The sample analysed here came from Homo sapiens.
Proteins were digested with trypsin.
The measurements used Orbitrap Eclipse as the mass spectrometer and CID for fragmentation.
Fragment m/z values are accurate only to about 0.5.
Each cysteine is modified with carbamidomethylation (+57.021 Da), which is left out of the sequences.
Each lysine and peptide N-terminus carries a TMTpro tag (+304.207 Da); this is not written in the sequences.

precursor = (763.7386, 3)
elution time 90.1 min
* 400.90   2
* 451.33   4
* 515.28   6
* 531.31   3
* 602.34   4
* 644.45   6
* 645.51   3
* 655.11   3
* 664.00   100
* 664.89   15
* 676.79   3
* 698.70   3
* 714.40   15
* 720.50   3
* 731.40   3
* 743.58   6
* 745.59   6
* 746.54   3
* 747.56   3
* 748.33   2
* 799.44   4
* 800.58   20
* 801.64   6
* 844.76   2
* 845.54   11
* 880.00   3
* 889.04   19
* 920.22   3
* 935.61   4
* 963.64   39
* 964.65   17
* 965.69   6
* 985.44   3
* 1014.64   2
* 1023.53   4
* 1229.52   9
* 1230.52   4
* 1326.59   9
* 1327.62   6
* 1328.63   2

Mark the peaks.
799.44: y6
985.44: y7 +W
1229.52: y9 +PF
1326.59: y10 +P
664.00: y10++
745.59: y11++ +Y
880.00: y14++ +LVG
531.31: b2 +IL
644.45: b3 +L
743.58: b4 +V
800.58: b5 +G
963.64: b6 +Y
935.61: a6
645.51: b3 isotope
801.64: b5 isotope
964.65: b6 isotope
1230.52: y9 isotope
1327.62: y10 isotope

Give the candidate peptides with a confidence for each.
ILLVGYPPFWDEDQHR, almost certain